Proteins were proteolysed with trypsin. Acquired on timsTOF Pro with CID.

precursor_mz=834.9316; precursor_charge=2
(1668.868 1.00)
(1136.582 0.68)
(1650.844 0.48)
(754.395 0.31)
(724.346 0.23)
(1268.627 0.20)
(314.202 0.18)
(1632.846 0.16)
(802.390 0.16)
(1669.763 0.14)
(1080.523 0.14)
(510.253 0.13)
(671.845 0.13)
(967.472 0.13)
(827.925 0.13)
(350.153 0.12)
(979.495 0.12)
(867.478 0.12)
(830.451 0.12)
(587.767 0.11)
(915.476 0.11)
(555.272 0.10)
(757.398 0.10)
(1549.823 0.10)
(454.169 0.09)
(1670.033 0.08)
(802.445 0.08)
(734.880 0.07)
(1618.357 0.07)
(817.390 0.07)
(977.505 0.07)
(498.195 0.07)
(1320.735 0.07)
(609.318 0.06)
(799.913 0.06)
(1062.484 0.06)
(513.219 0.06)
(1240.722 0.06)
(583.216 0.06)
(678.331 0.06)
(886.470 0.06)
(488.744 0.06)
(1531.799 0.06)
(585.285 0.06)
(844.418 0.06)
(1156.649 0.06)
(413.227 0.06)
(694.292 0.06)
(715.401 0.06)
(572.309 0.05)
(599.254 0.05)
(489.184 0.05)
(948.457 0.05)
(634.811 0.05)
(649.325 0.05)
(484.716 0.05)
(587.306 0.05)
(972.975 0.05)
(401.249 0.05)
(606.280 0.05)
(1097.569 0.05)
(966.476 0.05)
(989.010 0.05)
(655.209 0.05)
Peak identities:
precursor+: 1668.868
y6+: 754.395
y11+: 1268.627
b3+: 314.202
b8+: 802.390
y3+: 350.153
y8-NH3+: 979.495
y7+: 867.478
b9+: 915.476
b6-NH3+: 555.272
b14+: 1549.823
y13++: 734.880
y4+: 513.219
y12++: 678.331
b14-H2O+: 1531.799
b11+: 1156.649
b6+: 572.309
y11++: 634.811
y9+: 1097.569
Interpretation: SLLSGNTELKIYTET - confident
PTMs: none | Elemental formula: C73H121N17O27 | Calculated mass: 1667.8618 Da | Precursor mass error: -7.9 ppm | Explained intensity: 39% | Bonds covered: 9 of 14 | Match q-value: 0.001 | Cleavage: one end was not made by the enzyme | Order not shown by the fragments: S1-L2, G5-N6, T7-E8, K10-I11, T13-E14